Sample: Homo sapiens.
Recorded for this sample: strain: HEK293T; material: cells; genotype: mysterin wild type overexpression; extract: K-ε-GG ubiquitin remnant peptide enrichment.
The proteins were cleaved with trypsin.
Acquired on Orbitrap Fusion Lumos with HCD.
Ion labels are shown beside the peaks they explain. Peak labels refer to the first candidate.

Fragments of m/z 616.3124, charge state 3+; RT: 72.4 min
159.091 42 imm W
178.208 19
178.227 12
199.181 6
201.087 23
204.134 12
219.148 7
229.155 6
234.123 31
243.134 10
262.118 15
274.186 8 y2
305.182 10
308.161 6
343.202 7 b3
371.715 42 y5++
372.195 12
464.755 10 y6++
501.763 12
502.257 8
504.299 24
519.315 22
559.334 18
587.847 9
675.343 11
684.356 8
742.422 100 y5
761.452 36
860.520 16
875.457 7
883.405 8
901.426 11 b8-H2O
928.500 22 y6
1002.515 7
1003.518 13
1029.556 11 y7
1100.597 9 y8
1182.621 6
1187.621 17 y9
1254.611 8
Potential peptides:
1) QTLMWSATWPK(+114.04)EVR	firm
PTMs: a diglycine remnant of ubiquitin on K11
Elemental formula: C83H127N23O23S
Precursor mass error: -2.3 ppm
Share of listed intensity explained: 42%
Observed mass: 1845.915 Da
Order not shown by the fragments: Q1-L3, M4-W5, P10-E12, V13-R14